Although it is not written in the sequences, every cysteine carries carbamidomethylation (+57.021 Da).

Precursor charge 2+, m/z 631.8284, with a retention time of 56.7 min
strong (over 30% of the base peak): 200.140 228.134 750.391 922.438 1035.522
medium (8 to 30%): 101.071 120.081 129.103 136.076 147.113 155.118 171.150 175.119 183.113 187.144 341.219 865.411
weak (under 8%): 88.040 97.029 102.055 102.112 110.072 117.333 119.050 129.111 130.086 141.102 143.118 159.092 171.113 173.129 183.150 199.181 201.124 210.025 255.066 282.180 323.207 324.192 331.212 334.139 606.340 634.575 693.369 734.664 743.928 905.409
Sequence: NLLGDGSQFGVR
Conf.: very strong, 99%
Modifications: none | Molecular formula: C54H87N17O18 | Calculated monoisotopic mass: 1261.6415 Da | Precursor error: +0.6 ppm | Matched intensity: 67% | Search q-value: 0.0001 | Measured neutral mass: 1261.642 Da
Peak labels: {"a2+": 200.140, "y9+": 922.438, "y10+": 1035.522, "b2+": 228.134, "y7+": 750.391, "F immonium": 120.081, "y1+": 175.119, "b3+": 341.219, "y8+": 865.411, "Q immonium": 101.071, "LG internal": 171.113, "LG-CO internal": 143.118, "y9-NH3+": 905.409, "b3-NH3+": 324.192, "y3+": 331.212, "y5+": 606.340, "b3-H2O+": 323.207, "y6+": 693.369, "D immonium": 88.040}

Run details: Proteins were proteolysed with trypsin. Acquired on Q Exactive with HCD.